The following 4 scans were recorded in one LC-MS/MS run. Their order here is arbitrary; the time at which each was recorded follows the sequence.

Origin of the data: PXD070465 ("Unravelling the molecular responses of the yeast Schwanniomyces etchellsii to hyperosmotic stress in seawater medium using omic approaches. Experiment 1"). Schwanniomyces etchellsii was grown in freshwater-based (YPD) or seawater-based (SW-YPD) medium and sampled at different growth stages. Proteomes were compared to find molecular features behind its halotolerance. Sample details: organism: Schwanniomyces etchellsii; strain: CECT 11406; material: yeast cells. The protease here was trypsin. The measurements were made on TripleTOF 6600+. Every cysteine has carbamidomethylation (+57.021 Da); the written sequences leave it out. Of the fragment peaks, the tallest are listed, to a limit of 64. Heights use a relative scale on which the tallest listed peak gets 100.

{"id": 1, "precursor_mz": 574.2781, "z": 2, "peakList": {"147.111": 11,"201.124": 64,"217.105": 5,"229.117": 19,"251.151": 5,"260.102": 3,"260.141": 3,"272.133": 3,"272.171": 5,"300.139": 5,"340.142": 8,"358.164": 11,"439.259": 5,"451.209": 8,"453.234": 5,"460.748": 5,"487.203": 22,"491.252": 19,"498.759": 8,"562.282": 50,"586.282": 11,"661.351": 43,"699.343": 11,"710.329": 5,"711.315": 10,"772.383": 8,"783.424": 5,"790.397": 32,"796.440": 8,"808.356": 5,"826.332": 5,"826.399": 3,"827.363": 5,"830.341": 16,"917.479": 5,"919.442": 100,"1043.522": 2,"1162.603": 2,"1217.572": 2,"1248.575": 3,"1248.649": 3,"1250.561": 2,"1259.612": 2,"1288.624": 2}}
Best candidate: DIEEVATDGAK
Certainty: 99%
Fragment ions: {"y1": 147.111, "y5": 491.252, "y6": 562.282, "y7": 661.351, "y8": 790.397, "y9": 919.442, "b2": 229.117, "b3": 358.164, "b4": 487.203, "b5": 586.282, "y8-H2O": 772.383, "y9-H2O++": 451.209, "a2": 201.124}
RT (min): 13.0

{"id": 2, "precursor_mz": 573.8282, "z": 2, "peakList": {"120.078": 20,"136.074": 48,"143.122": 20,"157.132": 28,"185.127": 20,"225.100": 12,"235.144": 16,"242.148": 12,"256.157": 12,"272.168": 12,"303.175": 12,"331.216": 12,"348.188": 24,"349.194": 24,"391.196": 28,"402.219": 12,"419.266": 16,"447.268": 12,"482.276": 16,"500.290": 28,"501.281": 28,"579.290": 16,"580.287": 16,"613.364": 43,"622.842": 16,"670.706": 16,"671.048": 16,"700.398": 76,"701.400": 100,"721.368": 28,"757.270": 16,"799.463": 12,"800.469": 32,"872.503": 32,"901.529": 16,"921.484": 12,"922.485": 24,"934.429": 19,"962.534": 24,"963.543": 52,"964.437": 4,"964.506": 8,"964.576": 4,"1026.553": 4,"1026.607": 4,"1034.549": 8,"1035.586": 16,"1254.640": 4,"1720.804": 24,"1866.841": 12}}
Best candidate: LAYVSLVEPR
Certainty: 98%
Fragment ions: {"y2": 272.168, "y4": 500.290, "y5": 613.364, "y6": 700.398, "y7": 799.463, "y8": 962.534, "b2": 185.127, "b3": 348.188, "b4": 447.268, "y4-H2O": 482.276, "a2": 157.132, "a4": 419.266, "imm Y": 136.074}
RT (min): 22.8

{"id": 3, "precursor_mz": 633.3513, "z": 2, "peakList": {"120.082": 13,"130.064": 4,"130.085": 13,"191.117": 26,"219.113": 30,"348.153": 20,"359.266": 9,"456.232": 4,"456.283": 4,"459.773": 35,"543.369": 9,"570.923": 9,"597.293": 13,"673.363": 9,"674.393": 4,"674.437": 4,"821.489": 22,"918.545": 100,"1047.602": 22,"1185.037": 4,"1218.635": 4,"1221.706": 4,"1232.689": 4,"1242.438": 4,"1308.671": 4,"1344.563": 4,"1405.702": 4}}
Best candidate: FAEPFMALLVK
Certainty: 99%
Fragment ions: {"y3": 359.266, "y6": 674.437, "y7": 821.489, "y8": 918.545, "y8++": 459.773, "y9": 1047.602, "b2": 219.113, "b3": 348.153, "y1-NH3": 130.085, "a2": 191.117, "imm F": 120.082}
RT (min): 36.4

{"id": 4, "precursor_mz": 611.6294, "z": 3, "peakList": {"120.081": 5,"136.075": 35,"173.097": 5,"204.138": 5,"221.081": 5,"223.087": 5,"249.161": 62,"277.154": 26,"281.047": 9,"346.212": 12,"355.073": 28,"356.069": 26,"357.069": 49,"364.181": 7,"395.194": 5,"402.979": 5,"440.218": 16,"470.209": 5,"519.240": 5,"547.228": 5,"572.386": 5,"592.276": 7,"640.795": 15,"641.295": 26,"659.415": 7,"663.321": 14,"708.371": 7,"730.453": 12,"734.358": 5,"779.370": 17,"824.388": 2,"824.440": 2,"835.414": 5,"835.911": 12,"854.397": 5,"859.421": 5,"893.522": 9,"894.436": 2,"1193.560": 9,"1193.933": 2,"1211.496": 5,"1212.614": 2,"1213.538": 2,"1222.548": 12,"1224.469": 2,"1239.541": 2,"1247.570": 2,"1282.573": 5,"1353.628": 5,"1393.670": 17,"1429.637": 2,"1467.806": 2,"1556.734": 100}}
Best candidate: YLYLSSEDKAAMDAAGK
Certainty: 99%
Fragment ions: {"y2": 204.138, "y4": 346.212, "y6": 592.276, "y7": 663.321, "y8": 734.358, "y12": 1193.560, "y13++": 640.795, "y14": 1393.670, "y15": 1556.734, "y16++": 835.414, "b2": 277.154, "b3": 440.218, "a2": 249.161, "imm Y": 136.075}
RT (min): 18.5